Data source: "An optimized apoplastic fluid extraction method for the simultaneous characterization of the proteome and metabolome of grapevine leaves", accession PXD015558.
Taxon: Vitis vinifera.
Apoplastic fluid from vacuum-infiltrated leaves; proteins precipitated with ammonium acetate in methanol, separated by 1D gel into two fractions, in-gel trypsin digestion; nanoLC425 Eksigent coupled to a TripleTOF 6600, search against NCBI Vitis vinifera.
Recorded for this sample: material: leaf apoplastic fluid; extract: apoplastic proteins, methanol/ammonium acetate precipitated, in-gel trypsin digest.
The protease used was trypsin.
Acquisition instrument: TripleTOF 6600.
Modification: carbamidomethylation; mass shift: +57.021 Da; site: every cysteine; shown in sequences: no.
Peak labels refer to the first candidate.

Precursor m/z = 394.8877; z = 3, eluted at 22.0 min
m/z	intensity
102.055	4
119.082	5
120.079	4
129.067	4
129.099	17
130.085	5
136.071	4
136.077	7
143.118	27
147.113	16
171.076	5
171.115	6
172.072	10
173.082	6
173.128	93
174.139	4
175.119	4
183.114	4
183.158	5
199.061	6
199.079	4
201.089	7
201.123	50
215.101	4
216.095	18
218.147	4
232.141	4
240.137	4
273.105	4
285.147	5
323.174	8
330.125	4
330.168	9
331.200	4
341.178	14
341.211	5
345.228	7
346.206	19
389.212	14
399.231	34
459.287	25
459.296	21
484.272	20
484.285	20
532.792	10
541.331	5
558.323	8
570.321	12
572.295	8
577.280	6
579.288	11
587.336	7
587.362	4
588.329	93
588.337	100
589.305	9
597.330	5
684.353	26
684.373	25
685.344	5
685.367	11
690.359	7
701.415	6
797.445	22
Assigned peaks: y1+ (147.113), y3++ (173.128), y5+ (597.330), y6+ (684.373), y7+ (797.445), y7++ (399.231), y9++ (484.285), b2+ (216.095), y1-H2O+ (129.099), y1-NH3+ (130.085), y10-NH3++ (532.792), b2-NH3+ (199.079), precursor-NH3+++ (389.212), y6+ M+1 (685.367)
Plausible peptides:
#1 TNGIISDHVVK, 99%
Mods: none | Molecular formula: C51H87N15O17 | Monoisotopic mass: 1181.6404 Da | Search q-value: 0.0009 | Observed mass: 1181.641 Da | Order not shown by the fragments: T1-N2, G3-I4, D7-H8